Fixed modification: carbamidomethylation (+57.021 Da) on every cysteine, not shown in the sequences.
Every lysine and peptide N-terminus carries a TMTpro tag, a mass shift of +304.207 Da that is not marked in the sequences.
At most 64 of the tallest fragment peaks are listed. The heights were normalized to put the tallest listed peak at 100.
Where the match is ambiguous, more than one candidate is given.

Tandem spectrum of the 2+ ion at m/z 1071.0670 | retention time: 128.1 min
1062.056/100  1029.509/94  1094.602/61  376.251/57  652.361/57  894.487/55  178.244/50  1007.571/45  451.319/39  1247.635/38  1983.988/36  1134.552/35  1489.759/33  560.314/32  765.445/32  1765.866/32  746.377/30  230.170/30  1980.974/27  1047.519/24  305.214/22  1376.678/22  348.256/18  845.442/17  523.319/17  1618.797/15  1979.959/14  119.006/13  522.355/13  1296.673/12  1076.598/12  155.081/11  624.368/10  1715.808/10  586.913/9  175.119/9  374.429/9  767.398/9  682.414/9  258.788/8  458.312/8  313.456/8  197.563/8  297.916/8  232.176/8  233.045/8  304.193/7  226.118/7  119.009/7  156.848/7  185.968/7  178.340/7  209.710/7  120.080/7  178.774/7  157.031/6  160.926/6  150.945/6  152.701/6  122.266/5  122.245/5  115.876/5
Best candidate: AFELELSW[Oxidation]VGELTNGR
Probability: 90%
Modified residues: oxidation on W8
Calculated mass: 2140.1125 Da
Mass error: +3.2 ppm
Explained intensity: 67%
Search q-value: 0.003
From protein: Proteasome subunit alpha type-3 (PSMA3, P25788)
Protein positions: 209-224
Organism: Homo sapiens
Stretches of unproven order: G10-E11, L12-G15
Fragment annotation:
immonium F: 120.080
y1: 175.119
cleaved tag: 305.214
a1: 348.256
b1: 376.251
b2: 523.319
y5: 560.314
a3: 624.368
b3: 652.361
y7: 746.377
b4: 765.445
y8: 845.442
b5: 894.487
b6: 1007.571
y9-H2O: 1029.509
y9: 1047.519
parent-H2O++: 1062.056
b7-H2O: 1076.598
b7: 1094.602
y10: 1134.552
y11: 1247.635
b8: 1296.673
y12: 1376.678
y13: 1489.759
y14: 1618.797
y15: 1765.866

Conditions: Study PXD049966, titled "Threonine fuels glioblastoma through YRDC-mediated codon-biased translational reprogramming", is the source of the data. Sample organism: Homo sapiens. Conditions of this sample: strain: GSC456; material: glioblastoma stem cells; health: glioblastoma; fraction: 04. Digestion protease: trypsin. Fragmentation: HCD; instrument: Orbitrap Fusion Lumos.